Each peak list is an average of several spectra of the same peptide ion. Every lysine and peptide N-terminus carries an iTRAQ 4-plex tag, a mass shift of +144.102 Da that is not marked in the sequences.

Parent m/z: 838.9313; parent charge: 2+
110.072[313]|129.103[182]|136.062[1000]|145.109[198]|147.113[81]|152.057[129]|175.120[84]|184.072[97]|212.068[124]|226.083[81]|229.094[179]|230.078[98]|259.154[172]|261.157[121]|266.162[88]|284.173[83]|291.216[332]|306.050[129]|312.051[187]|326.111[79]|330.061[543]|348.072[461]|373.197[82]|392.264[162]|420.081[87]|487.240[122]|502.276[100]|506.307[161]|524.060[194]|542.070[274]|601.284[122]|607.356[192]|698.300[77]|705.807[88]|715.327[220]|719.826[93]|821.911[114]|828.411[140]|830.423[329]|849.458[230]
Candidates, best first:
- NNNNNINQTNTK: confident, 99%
Mods: only the fixed ones | Bond coverage: 10 of 11
Peak annotations: 145.11: cleaved tag | 259.15: b1+ | 291.22: y1+ | 373.20: b2+ | 392.26: y2+ | 487.24: b3+ | 506.31: y3+ | 601.28: b4+ | 607.36: y4+ | 698.30: b5-NH3+ | 715.33: b5+ | 828.41: b6+ | 830.42: precursor-NH3++ | 849.46: y6+

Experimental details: The sample material stems from Plasmodium falciparum. Fragmentation was done with HCD.